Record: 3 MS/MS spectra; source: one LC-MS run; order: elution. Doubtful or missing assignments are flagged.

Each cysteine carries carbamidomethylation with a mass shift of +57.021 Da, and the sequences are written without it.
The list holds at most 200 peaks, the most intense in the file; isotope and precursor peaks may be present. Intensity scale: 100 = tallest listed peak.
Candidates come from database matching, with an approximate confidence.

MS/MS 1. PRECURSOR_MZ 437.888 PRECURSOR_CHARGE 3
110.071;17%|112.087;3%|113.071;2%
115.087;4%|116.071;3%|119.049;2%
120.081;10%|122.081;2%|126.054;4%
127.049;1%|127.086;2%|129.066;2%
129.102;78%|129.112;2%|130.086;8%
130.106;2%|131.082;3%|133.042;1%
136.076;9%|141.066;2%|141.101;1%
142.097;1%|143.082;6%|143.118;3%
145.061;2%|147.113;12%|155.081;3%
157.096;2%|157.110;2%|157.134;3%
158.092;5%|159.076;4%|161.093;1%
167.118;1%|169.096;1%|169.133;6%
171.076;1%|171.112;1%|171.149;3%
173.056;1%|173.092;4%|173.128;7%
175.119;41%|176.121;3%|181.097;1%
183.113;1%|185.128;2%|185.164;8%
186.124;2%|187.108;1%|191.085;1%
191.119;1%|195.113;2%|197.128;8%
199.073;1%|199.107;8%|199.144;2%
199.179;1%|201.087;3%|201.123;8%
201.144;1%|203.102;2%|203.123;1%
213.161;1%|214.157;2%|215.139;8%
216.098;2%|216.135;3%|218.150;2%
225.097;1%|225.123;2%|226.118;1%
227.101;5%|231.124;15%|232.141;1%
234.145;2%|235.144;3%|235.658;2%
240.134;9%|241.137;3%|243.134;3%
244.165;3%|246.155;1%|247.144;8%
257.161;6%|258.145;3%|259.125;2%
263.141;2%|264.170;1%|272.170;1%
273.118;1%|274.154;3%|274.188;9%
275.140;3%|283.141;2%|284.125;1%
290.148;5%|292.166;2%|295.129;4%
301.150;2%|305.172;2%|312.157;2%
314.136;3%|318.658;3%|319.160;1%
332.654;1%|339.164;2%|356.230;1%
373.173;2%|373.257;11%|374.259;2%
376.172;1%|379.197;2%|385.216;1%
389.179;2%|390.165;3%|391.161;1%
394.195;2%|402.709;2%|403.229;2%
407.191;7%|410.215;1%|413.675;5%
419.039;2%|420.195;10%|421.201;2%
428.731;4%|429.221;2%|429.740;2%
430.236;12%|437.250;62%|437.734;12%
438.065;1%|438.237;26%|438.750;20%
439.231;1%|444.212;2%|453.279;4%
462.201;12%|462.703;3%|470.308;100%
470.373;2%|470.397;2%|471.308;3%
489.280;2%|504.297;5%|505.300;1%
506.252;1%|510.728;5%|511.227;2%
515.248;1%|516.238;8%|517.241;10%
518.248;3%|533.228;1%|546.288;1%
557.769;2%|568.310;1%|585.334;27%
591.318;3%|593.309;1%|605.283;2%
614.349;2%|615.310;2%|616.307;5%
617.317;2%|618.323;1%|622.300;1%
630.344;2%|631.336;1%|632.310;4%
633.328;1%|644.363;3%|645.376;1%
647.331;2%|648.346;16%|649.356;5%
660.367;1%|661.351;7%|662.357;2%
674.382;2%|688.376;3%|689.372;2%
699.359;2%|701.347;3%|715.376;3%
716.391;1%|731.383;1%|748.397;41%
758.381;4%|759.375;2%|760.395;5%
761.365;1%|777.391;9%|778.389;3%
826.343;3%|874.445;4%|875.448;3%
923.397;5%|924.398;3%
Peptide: DGKHPEGSMVVR, 99%
Calculated monoisotopic mass: 1310.6401 Da | Backbone bonds with an ion: 9 of 11 | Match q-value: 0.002 | Observed mass: 1310.642 Da | Order not fixed by the main ion series: D1-G2, G7-S8
Labelled peaks: 175.119 y1; 110.071 immonium H; 648.346 y6; 373.257 y3; 420.195 b4-H2O; 777.391 y7; 274.188 y2; 257.161 y2-NH3; 510.728 b10-H2O^2+; 158.092 y1-NH3; 649.356 y6 M+1; 504.297 y4; 874.445 y8; 778.389 y7 M+1; 176.121 y1 M+1; 112.087 immonium R-NH3; 875.448 y8 M+1; 259.125 b5-H2O^2+; 145.061 a2; 283.141 b3-H2O; 374.259 y3 M+1; 421.201 b4-H2O M+1; 630.344 y6-H2O; 129.112 immonium R; 301.150 b3; 511.227 b10-H2O^2+ M+1; 157.110 y1-H2O; 332.654 b6^2+; 505.300 y4 M+1; 284.125 b3-NH3; 506.252 y9^2+; 173.056 b2; 356.230 y3-NH3

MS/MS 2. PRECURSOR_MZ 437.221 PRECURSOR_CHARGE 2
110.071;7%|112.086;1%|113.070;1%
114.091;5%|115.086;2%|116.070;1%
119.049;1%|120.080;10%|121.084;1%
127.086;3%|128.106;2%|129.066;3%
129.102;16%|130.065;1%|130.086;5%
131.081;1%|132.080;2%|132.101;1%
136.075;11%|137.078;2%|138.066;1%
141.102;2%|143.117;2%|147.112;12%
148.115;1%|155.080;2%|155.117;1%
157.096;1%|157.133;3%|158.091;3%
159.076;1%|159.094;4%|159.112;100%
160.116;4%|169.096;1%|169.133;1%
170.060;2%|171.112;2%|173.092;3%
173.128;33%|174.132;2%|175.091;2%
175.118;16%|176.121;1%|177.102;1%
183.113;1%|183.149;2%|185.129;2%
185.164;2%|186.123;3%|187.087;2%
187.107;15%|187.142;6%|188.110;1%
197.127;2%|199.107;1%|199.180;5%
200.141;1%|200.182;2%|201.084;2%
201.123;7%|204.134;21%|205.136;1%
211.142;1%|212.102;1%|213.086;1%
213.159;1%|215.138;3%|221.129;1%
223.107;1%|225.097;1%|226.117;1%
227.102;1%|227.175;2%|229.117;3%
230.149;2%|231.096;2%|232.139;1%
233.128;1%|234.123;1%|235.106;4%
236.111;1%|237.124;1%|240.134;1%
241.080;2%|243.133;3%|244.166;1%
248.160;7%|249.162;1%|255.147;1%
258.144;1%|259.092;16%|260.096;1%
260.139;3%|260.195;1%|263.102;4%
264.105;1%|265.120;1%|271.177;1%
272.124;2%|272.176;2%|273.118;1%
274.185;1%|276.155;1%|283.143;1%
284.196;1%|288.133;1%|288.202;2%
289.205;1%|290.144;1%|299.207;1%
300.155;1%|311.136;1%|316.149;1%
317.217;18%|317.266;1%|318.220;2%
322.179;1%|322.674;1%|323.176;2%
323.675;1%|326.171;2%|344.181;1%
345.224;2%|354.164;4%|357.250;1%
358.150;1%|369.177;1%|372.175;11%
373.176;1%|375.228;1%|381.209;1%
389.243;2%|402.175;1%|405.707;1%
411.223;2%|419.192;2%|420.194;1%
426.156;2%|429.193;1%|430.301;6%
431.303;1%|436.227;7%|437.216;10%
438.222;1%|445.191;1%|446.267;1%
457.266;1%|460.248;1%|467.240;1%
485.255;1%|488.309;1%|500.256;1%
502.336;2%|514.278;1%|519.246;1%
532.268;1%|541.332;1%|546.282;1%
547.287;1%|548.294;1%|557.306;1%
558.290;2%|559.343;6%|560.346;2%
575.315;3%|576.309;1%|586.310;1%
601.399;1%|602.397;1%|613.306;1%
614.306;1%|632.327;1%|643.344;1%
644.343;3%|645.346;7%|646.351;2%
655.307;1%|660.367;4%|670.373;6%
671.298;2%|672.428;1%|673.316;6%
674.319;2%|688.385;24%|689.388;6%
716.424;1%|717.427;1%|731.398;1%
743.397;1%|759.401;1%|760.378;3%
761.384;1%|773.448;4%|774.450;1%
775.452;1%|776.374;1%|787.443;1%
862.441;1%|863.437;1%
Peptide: SIDFYTK, 60%
Observed mass: 872.427 Da
Labelled peaks: 173.128 a2; 129.102 y1-H2O; 147.112 y1; 136.075 immonium Y; 437.216 parent^2+; 120.080 immonium F; 201.123 b2; 248.160 y2; 673.316 y5; 130.086 y1-NH3; 411.223 y3; 174.132 a2 M+1; 674.319 y5 M+1; 230.149 y2-H2O; 558.290 y4; 137.078 immonium Y M+1; 316.149 b3; 183.113 b2-H2O; 249.162 y2 M+1; 121.084 immonium F M+1; 655.307 y5-H2O; 148.115 y1 M+1

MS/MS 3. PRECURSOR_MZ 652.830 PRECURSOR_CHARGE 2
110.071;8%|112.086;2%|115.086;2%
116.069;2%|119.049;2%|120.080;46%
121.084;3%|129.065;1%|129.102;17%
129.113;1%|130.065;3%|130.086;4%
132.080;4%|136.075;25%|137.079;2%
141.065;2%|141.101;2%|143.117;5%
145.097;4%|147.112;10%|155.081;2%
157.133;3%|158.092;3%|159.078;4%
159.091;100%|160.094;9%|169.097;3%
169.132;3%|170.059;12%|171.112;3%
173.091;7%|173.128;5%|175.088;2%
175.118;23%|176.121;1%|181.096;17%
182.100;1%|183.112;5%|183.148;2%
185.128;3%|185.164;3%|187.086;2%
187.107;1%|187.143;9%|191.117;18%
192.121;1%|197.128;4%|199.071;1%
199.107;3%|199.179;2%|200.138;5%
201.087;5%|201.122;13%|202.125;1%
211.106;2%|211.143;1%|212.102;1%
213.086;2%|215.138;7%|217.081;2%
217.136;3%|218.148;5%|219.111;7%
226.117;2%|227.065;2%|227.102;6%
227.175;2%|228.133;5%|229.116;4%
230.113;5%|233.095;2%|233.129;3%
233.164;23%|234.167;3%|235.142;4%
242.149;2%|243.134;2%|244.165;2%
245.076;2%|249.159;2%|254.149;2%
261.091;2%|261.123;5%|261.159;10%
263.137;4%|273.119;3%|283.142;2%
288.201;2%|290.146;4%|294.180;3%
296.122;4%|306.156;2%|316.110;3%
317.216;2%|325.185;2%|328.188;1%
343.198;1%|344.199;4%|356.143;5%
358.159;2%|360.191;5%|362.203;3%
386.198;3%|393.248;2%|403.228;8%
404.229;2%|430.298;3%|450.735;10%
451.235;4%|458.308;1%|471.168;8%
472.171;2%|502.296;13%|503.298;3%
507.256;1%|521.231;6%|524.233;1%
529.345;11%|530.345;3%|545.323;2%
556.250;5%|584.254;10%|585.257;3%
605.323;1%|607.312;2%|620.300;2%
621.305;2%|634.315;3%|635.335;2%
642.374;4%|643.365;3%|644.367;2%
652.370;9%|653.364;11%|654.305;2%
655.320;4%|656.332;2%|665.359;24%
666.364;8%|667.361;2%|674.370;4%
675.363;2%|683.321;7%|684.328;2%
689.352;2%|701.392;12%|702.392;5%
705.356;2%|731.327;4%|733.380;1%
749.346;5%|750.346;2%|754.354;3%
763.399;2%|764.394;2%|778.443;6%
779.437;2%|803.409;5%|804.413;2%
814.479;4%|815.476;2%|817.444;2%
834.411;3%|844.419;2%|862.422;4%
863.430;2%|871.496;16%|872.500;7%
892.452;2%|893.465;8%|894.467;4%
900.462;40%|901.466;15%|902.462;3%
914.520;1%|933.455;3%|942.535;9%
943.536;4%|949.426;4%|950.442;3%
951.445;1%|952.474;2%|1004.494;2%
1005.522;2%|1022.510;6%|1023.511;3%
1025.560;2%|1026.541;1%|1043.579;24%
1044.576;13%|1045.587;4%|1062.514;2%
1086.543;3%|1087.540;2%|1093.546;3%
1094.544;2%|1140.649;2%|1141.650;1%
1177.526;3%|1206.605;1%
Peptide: unknown
Observed mass: 1303.645 Da

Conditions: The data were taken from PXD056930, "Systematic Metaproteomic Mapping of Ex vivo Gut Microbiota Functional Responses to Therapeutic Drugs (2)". Sample conditions: organism: human gut metagenome; material: feces (ex vivo cultured gut microbiota). The enzyme used for digestion was trypsin. Peptides were fragmented with HCD and the spectra were recorded on Orbitrap Exploris 480.